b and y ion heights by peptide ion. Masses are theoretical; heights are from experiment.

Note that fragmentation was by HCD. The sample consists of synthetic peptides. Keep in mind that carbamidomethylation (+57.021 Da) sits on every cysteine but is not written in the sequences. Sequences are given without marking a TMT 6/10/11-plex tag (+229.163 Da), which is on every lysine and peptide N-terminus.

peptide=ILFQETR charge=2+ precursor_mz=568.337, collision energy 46
(175.119, 71) = y1
(276.167, 90) = y2
(343.254, 83) = b1
(456.338, 100) = b2
(533.268, 6) = y4
(603.407, 43) = b3
(680.336, 11) = y5
(731.465, 17) = b4
(793.420, 17) = y6
(860.508, 3) = b5

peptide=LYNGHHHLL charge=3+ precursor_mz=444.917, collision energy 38
(132.102, 13) = y1
(245.186, 12) = y2
(328.685, 2) = y5++
(343.254, 54) = b1
(382.245, 11) = y3
(407.724, 14) = b5++
(476.254, 37) = b6++
(506.318, 40) = b2
(519.304, 7) = y4
(544.783, 11) = b7++
(601.325, 2) = b8++
(620.361, 27) = b3
(677.382, 51) = b4
(713.384, 1) = y6
(814.441, 100) = b5
(951.500, 24) = b6

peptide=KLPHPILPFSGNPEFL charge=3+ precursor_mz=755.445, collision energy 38
(132.102, 2) = y1
(279.170, 19) = y2
(350.760, 4) = b2++
(399.286, 2) = b3++
(467.816, 55) = b4++
(505.266, 7) = y4
(516.342, 16) = b5++
(572.884, 65) = b6++
(587.428, 8) = b1
(629.426, 100) = b7++
(677.952, 3) = b8++
(700.512, 12) = b2
(751.487, 11) = b9++
(795.003, 2) = b10++
(823.513, 10) = b11++
(880.535, 35) = b12++
(934.624, 20) = b4
(993.582, 2) = b14++
(1144.761, 5) = b6
(1257.845, 6) = b7

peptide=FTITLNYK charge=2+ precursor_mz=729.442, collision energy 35
(376.276, 61) = y1
(377.239, 72) = b1
(434.260, 18) = y5++
(478.286, 100) = b2
(539.339, 56) = y2
(591.370, 54) = b3
(653.382, 67) = y3
(692.418, 71) = b4
(766.466, 38) = y4
(805.502, 32) = b5
(867.514, 67) = y5
(919.545, 39) = b6
(980.598, 27) = y6
(1081.646, 36) = y7

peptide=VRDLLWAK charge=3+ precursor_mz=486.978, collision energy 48
(243.174, 19) = b2++
(300.687, 100) = b3++
(329.239, 17) = b1
(357.229, 13) = b4++
(376.276, 56) = y1
(413.771, 8) = b5++
(447.313, 76) = y2
(485.340, 6) = b2
(506.811, 3) = b6++
(600.367, 15) = b3
(633.392, 20) = y3
(713.451, 7) = b4
(746.476, 3) = y4
(826.535, 7) = b5
(1012.614, 1) = b6
(1130.688, 1) = y7

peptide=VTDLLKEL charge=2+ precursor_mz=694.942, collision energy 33
(329.239, 61) = b1
(430.286, 13) = b2
(545.313, 96) = b3
(564.873, 54) = b6++
(618.402, 24) = y3
(629.395, 100) = b7++
(658.397, 21) = b4
(731.486, 19) = y4
(771.481, 21) = b5
(844.570, 67) = y5
(959.597, 11) = y6
(1060.645, 47) = y7

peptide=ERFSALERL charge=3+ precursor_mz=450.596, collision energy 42
(132.102, 13) = y1
(209.126, 4) = y3++
(258.161, 57) = b2++
(288.203, 34) = y2
(331.695, 12) = b3++
(359.213, 47) = b1
(375.211, 23) = b4++
(410.729, 63) = b5++
(417.246, 100) = y3
(467.271, 48) = b6++
(496.288, 7) = y8++
(515.314, 4) = b2
(530.330, 48) = y4
(531.793, 42) = b7++
(601.367, 37) = y5
(688.399, 42) = y6
(749.414, 8) = b4
(820.451, 13) = b5
(835.467, 17) = y7
(933.536, 4) = b6
(1062.578, 2) = b7

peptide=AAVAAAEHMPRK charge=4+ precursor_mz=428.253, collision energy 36
(299.848, 11) = y5+++
(301.207, 20) = b1
(315.218, 10) = y3++
(342.862, 2) = y6+++
(366.541, 8) = y7+++
(372.244, 100) = b2
(376.276, 26) = y1
(380.739, 12) = y4++
(390.220, 10) = y8+++
(449.268, 60) = y5++
(471.313, 84) = b3
(513.789, 43) = y6++
(542.350, 56) = b4
(549.308, 69) = y7++
(584.827, 55) = y8++
(613.387, 21) = b5
(620.345, 33) = y9++
(629.430, 4) = y3
(684.424, 5) = b6

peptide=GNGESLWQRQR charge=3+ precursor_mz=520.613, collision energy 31
(175.119, 52) = y1
(303.178, 10) = y2
(387.212, 10) = y5++
(401.235, 5) = b2
(443.754, 5) = y6++
(458.256, 14) = b3
(459.279, 5) = y3
(487.270, 100) = y7++
(580.302, 10) = y9++
(587.299, 57) = b4
(629.331, 29) = b9++
(637.323, 5) = y10++
(674.331, 62) = b5
(693.360, 33) = b10++
(773.417, 5) = y5
(787.415, 52) = b6
(973.494, 10) = b7

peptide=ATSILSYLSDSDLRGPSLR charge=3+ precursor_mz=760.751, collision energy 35
(175.119, 32) = y1
(288.203, 24) = y2
(301.207, 11) = b1
(343.209, 4) = y6++
(399.751, 100) = y7++
(402.255, 7) = b2
(457.264, 2) = y8++
(472.288, 5) = y4
(489.287, 15) = b3
(500.780, 43) = y9++
(529.309, 20) = y5
(558.294, 2) = y10++
(601.810, 1) = y11++
(602.371, 27) = b4
(658.352, 2) = y12++
(715.455, 21) = b5
(739.884, 4) = y13++
(798.494, 9) = y7
(802.487, 27) = b6
(839.942, 6) = y15++
(876.472, 5) = b14++
(896.484, 7) = y16++
(904.983, 2) = b15++
(940.000, 5) = y17++
(965.551, 12) = b7
(990.523, 13) = y18++
(997.026, 17) = b17++
(1000.553, 6) = y9
(1053.568, 9) = b18++
(1078.635, 6) = b8
(1165.667, 2) = b9
(1202.612, 1) = y11
(1280.694, 15) = b10
(1367.726, 1) = b11
(1482.753, 13) = b12
(1565.792, 1) = y14

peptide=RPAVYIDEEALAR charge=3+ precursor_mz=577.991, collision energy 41
(175.119, 68) = y1
(193.639, 7) = b1++
(246.156, 14) = y2
(277.684, 15) = b3++
(327.218, 15) = b4++
(359.240, 10) = y3
(386.271, 14) = b1
(408.750, 34) = b5++
(430.277, 44) = y4
(465.292, 14) = b6++
(483.324, 1) = b2
(522.806, 100) = b7++
(554.361, 8) = b3
(559.320, 31) = y5
(587.327, 47) = b8++
(651.848, 67) = b9++
(653.430, 17) = b4
(687.367, 29) = b10++
(688.362, 67) = y6
(743.909, 2) = b11++
(779.427, 3) = b12++
(803.389, 76) = y7
(816.493, 22) = b5
(916.473, 30) = y8
(929.577, 2) = b6
(1044.604, 9) = b7
(1079.537, 18) = y9
(1173.646, 5) = b8
(1178.605, 5) = y10
(1249.642, 2) = y11
(1302.689, 5) = b9
(1346.695, 13) = y12
(1373.726, 4) = b10

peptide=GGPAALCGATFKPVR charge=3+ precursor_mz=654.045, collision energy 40
(175.119, 100) = y1
(186.124, 2) = y3++
(287.192, 12) = b1
(344.213, 21) = b2
(371.240, 25) = y3
(438.287, 3) = y5++
(441.266, 4) = b3
(488.811, 5) = y6++
(512.303, 45) = b4
(524.329, 3) = y7++
(552.840, 4) = y8++
(583.340, 78) = b5
(632.855, 7) = y9++
(689.397, 8) = y10++
(696.424, 25) = b6
(724.916, 7) = y11++
(795.447, 8) = b12++
(808.961, 5) = y13++
(837.472, 6) = y14++
(856.455, 8) = b7
(875.566, 7) = y5
(913.476, 7) = b8
(976.614, 11) = y6
(984.513, 7) = b9
(1047.651, 6) = y7
(1085.561, 4) = b10
(1104.673, 25) = y8
(1232.630, 3) = b11
(1264.703, 31) = y9
(1377.787, 10) = y10
(1448.824, 7) = y11

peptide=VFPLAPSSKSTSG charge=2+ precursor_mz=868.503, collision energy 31
(329.239, 82) = b1
(476.307, 100) = b2
(490.267, 5) = y8++
(525.785, 3) = y9++
(573.360, 6) = b3
(630.854, 7) = y11++
(686.444, 20) = b4
(693.431, 11) = b9++
(704.388, 15) = y12++
(708.409, 6) = y5
(736.948, 11) = b10++
(757.481, 36) = b5
(787.471, 14) = b11++
(795.441, 4) = y6
(830.987, 6) = b12++
(941.566, 4) = b7
(979.526, 72) = y8
(1050.563, 24) = y9
(1163.647, 8) = y10
(1260.700, 64) = y11
(1407.768, 27) = y12